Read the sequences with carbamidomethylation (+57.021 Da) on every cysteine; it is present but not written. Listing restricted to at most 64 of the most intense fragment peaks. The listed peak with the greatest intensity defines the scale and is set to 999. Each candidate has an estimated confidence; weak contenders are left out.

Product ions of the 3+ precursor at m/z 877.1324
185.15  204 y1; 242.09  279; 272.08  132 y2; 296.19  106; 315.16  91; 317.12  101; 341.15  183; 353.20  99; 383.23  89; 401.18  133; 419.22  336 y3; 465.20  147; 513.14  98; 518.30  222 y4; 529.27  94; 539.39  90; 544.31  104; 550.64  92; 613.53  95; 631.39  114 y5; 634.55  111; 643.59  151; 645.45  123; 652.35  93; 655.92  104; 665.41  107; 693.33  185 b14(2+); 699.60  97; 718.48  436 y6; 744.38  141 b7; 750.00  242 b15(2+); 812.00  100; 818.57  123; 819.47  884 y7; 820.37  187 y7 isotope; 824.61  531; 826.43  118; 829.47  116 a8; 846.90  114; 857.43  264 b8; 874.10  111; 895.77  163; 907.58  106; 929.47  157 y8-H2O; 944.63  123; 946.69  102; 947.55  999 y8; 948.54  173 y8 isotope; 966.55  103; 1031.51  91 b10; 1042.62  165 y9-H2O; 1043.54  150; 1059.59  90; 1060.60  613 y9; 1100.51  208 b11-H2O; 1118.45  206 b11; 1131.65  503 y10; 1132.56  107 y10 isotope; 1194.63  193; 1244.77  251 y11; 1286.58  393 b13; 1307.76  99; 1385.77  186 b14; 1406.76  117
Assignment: GLGQECVLSSSPAVLALQTSLVFSR[Label:13C(6)15N(4)]
Estimated confidence: very high, 99%
PTMs: a heavy SILAC label on R25
Error: -2.5 ppm
Bonds covered: 16 of 24
Protein's organism: Homo sapiens
Neutral mass: 2628.375 Da
Order taken from the database: G1-V7, P12-A13

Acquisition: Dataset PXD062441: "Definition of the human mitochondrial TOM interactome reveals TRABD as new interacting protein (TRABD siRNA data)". The sample under study is from Homo sapiens. Sample details: strain: HEK293 Flp-In T-REx; material: whole cell lysate; medium: SILAC DMEM high glucose with 10% dialyzed FBS; time: 72 h after siRNA transfection; silac mix: TRABD siRNA versus non-targeting siRNA. Protease used: trypsin. Fragmentation: HCD; instrument: Orbitrap Ascend. Fragment m/z values are accurate only to about 0.5.